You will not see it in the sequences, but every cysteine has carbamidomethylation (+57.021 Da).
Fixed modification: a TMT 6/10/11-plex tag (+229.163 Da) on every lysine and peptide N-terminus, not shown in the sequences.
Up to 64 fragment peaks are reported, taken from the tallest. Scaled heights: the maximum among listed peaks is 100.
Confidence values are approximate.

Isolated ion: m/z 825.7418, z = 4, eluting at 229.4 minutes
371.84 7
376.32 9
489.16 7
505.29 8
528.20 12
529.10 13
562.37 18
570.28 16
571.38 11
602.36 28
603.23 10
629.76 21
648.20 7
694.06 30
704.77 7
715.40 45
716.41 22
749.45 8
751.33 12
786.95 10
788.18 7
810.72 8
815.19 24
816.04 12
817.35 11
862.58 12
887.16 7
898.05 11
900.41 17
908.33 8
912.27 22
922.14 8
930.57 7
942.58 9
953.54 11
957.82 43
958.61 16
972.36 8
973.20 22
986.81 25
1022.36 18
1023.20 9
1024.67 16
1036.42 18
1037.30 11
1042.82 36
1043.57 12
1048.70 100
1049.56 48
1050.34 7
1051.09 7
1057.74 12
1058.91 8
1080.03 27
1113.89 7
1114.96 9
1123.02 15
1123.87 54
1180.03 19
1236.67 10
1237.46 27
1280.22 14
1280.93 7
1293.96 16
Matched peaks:
- 371.84: y4++
- 489.16: b3+
- 602.36: b4+
- 603.23: b4+ 13C
- 694.06: y9++
- 715.40: b5+
- 716.41: b5+ 13C
- 749.45: y15+++
- 786.95: y16+++
- 900.41: b13++ or y19+++
- 942.58: b7+
- 957.82: b14++
- 986.81: y12++
- 1022.36: b15++
- 1036.42: y13++
- 1042.82: b22+++
- 1057.74: y6+
- 1058.91: y6+ 13C
- 1080.03: y14++
- 1123.02: y15++
- 1180.03: y16++
- 1236.67: y17++
- 1280.22: b19++
Match: GTTLIINLSSVLKDETVWEKPLR (high, 99%)
Share of listed intensity explained: 40%; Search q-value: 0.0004; Residues the ladder does not order: G1-T3, L12-D14, T16-V17, W18-E19, K20-L22

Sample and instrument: The sample was sourced from Rattus norvegicus. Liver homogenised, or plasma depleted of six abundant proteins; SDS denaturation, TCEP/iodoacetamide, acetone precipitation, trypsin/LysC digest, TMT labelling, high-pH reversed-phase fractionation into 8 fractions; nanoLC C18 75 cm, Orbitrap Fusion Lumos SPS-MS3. Conditions of this sample: strain: Han Wistar (RjHan:WI); time: 12 weeks on diet; diet: CDAA and CSAA animals mixed in one TMT plex. The proteins were cleaved with trypsin. The measurements used Orbitrap Fusion Lumos as the mass spectrometer and CID for fragmentation. Low-resolution MS/MS; allow 0.5 m/z on fragment masses.